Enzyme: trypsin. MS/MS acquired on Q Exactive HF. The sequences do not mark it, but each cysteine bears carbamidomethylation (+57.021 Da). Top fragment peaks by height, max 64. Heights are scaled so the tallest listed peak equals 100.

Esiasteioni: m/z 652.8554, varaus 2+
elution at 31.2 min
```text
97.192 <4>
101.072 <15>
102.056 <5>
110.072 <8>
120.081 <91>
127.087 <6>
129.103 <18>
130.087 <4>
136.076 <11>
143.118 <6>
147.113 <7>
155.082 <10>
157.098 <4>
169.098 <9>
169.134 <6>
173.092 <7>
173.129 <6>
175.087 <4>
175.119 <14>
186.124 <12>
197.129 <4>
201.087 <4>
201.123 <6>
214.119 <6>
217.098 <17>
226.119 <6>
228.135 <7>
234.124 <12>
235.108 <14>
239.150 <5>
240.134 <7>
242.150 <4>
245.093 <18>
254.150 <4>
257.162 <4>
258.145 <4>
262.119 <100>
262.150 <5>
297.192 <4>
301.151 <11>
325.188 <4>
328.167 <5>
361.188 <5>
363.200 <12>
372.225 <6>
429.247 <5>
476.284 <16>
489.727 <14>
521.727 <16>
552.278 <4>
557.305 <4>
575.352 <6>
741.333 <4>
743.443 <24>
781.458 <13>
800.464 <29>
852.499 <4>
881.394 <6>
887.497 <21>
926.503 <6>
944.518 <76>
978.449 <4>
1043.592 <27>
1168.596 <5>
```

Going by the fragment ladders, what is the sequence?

The precursor ion (m/z 652.8554, charge 2+) has a neutral mass of 1303.696 Da.

y ladder, read from the C-terminal end, beginning with water plus a proton (19.018):
y1 175.119: +156.101 = R
y2 262.150: +87.031 = S
y3 363.200: +101.050 = T
y4 476.284: +113.084 = L/I
y5 575.352: +99.068 = V
y7 743.443: +168.091 = tentatively A + P, order unknown
y8 800.464: +57.021 = G
y9 887.497: +87.033 = S
y10 944.518: +57.021 = G
y11 1043.592: +99.074 = V
Remaining mass between the last y ion and MH+: 261.11 = tentatively F + N, order unknown

b-ion ladder, read starting at the N-terminus, from a single proton (1.007):
b2 262.119: +261.112 = tentatively F + N, order unknown
b3 361.188: +99.069 = V

So far the sequence reads [gap 261.112]VGSG[gap 168.091]VLTSR, with masses in place of the unread parts. Mass does not tell L from I, so L stands for either.

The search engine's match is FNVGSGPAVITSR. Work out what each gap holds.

261.112 = FN (calculated 261.111)
168.091 = PA (calculated 168.090)
The whole peptide comes to 1303.688 Da, against 1303.696 measured.

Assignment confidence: very strong, 99%
Fragment matches: 175.119 [y1+], 262.150 [y2+], 363.200 [y3+], 476.284 [y4+], 575.352 [y5+], 743.443 [y7+], 372.225 [y7++], 800.464 [y8+], 887.497 [y9+], 944.518 [y10+], 1043.592 [y11+], 262.119 [b2+], 361.188 [b3+], 926.503 [y10-H2O+], 245.093 [b2-NH3+], 234.124 [a2+], 127.087 [GP-CO internal], 129.103 [VG-CO internal], 155.082 [GP internal], 157.098 [VG internal], 169.098 [PA internal], 186.124 [NV-CO internal], 214.119 [NV internal], 226.119 [GPA internal], 301.151 [VGSG internal], 325.188 [GPAV internal], 120.081 [immonium F]